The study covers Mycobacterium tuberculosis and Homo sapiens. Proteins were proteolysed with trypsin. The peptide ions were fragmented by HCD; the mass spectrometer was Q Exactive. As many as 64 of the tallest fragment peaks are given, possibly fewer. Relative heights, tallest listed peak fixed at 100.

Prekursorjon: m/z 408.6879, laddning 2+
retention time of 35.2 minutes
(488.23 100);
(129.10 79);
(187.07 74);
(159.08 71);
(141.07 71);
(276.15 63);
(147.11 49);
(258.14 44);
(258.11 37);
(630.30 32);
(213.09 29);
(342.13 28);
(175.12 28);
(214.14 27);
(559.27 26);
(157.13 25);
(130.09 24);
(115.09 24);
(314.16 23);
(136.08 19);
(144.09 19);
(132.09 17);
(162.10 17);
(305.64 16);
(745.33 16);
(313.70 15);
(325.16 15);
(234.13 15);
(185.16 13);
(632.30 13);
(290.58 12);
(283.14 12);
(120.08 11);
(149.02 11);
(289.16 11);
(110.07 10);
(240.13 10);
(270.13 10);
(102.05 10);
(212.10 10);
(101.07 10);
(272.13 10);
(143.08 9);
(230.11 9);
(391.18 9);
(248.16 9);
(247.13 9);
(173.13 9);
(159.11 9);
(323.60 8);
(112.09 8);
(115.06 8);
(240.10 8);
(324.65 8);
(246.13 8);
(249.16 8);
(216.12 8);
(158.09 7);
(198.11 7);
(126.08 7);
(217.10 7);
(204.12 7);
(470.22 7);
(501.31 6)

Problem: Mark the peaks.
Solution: y1 (147.11), y2 (276.15), y3 (391.18), y4 (488.23), y5 (559.27), y6 (630.30), y7 (745.33), b2 (187.07), b3 (258.11), y1-18 (129.10), y1-17 (130.09), y2-18 (258.14), y4-18 (470.22), b3-18 (240.10), a2 (159.08), a3 (230.11), internal AA-28 (115.09), internal AA (143.08), internal PD (213.09), internal AAP (240.13), internal PDE (342.13), Imm-E (102.05)

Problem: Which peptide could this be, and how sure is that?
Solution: ADAAPDEK
Estimated confidence: secure
Other candidates: nothing close

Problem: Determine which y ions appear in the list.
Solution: y1, y2, y3, y4, y5, y6 and y7.

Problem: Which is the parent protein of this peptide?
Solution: Polymeric immunoglobulin receptor (PIGR, P01833, Homo sapiens), residues 578 to 585.

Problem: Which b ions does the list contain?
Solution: b2 and b3.

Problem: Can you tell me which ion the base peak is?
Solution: The peak at m/z 488.23 is the ion y4, which here means the last 4 residues (PDEK), charge 1+.